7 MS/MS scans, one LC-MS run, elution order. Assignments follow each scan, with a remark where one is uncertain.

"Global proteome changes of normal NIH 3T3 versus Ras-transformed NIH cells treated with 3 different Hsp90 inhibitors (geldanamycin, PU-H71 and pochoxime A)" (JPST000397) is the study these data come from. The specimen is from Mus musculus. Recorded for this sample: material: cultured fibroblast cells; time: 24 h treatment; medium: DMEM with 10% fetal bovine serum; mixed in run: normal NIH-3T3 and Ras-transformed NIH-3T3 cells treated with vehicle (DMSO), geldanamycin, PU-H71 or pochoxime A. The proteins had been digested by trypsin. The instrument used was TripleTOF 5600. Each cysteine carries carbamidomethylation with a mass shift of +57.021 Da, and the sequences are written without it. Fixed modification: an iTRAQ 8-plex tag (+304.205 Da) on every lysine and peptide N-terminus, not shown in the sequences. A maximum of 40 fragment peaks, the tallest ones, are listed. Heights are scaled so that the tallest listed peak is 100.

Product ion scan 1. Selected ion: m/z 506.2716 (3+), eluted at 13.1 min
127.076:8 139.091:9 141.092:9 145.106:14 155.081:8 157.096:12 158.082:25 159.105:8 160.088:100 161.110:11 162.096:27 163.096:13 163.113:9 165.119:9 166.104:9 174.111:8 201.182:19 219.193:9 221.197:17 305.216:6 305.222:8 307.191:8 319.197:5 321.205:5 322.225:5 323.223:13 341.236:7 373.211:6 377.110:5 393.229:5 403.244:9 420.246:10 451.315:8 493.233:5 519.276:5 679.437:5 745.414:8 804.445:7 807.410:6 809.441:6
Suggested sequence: unidentified

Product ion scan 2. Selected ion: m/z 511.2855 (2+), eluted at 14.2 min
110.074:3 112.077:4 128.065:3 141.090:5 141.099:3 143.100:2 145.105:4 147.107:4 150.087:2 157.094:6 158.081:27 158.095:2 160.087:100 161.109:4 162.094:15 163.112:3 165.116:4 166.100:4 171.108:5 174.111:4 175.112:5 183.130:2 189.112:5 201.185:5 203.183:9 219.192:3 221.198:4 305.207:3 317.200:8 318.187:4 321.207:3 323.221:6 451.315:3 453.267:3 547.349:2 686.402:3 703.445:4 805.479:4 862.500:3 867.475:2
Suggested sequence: unidentified

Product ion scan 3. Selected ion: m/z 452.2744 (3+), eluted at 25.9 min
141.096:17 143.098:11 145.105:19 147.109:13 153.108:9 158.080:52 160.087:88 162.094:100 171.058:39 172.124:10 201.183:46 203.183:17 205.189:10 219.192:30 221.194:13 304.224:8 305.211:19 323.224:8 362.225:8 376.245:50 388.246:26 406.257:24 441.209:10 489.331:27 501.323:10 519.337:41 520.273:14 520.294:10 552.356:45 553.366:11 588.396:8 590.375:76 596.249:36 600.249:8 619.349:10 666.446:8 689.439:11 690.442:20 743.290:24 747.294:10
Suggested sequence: no peptide assigned

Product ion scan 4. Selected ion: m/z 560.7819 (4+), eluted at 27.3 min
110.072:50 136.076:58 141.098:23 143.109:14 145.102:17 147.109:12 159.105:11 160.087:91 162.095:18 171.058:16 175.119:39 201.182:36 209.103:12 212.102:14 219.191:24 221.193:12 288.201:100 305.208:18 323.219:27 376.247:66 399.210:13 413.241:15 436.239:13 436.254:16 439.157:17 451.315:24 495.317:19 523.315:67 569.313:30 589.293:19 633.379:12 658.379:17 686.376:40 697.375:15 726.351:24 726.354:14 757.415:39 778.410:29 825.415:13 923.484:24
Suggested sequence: MTQNPNYYNLQGISHR
Estimated probability: 0.65
Competing matches: none close
Marked peaks:
* 110.072 = immonium H
* 136.076 = immonium Y
* 175.119 = y1+
* 399.210 = y3+
* 436.254 = b1+
* 569.313 = y5+
* 697.375 = y6+

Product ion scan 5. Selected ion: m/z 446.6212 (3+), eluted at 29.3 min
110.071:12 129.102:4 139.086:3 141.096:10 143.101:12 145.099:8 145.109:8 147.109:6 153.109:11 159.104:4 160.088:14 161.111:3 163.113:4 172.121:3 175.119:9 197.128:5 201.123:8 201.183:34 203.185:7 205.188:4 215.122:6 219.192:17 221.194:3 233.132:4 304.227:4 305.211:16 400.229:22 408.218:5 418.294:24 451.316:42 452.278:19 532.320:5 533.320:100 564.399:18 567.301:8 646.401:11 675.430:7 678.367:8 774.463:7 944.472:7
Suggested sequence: LLDGALK
Estimated probability: 0.35
Competing matches: IDVAAIK (confidence 0.10)
The fragments do not clearly separate these candidates.
Marked peaks for the first candidate:
* 305.211 = tag ion
* 418.294 = b1+
* 451.316 = y1+
* 452.278 = y6-NH3++
* 564.399 = y2+
* 646.401 = b3+
* 675.430 = y4-NH3+
* 774.463 = b5+

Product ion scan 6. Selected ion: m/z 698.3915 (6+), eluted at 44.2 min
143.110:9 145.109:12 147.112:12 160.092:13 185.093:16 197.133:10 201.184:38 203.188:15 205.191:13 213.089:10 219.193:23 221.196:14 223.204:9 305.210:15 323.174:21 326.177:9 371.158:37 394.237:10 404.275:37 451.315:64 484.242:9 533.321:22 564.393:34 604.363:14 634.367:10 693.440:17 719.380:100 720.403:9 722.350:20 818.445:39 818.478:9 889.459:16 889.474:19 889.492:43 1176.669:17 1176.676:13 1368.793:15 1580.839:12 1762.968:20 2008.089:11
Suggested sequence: VEADVAPPQVQGDLKTPDLSVQLPSADLELK
Estimated probability: 0.90
Competing matches: none close
Order taken from the database: P7-L23, P24-L28
Marked peaks:
* 185.093 = internal PS
* 305.210 = tag ion
* 404.275 = b1+
* 451.315 = y1+
* 533.321 = b2+
* 564.393 = y2+
* 604.363 = b3+
* 693.440 = y3+
* 719.380 = b4+
* 818.445 = b5+
* 889.492 = b6+
* 1176.676 = y8+

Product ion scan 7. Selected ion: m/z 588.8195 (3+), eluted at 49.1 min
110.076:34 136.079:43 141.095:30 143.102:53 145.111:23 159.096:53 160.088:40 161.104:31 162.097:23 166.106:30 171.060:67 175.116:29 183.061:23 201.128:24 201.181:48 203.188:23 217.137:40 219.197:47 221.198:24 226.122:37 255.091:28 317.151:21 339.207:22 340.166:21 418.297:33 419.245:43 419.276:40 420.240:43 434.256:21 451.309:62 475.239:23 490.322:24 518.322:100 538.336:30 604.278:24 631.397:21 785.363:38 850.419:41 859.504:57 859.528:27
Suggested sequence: unidentified